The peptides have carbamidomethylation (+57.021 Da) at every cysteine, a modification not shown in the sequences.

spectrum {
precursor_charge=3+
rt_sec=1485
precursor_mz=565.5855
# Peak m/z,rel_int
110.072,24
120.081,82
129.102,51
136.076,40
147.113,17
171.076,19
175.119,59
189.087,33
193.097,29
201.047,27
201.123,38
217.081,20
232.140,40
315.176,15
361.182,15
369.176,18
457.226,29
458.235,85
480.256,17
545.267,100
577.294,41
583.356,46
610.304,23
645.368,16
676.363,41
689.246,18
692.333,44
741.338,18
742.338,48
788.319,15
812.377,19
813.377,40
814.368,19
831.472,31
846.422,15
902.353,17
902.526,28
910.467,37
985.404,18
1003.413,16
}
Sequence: SEYDHGVNTFSPEGR
Reliability: 0.99
Formula: C72H103N21O27 | Precursor mass error: +0.9 ppm | Matched intensity: 47% | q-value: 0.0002 | Protein: Proteasome subunit alpha type (551956, A0A7M7ILI3) | Protein positions: 6-20 | Taxon: Apis mellifera | Measured neutral mass: 1693.735 Da
What each peak is: 110.072 [immonium H], 120.081 [immonium F], 136.076 [immonium Y], 175.119 [y(1)], 189.087 [a(2)], 217.081 [b(2)], 232.140 [y(2)], 361.182 [y(3)], 458.235 [y(4)], 545.267 [y(5)], 689.246 [b(6)], 692.333 [y(6)], 788.319 [b(7)], 985.404 [b(9)-H2O], 1003.413 [b(9)]

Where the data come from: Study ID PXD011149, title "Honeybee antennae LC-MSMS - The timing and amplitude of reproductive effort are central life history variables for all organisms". The sample was obtained from Apis mellifera. The enzyme used for digestion was trypsin. Data acquired on Q Exactive.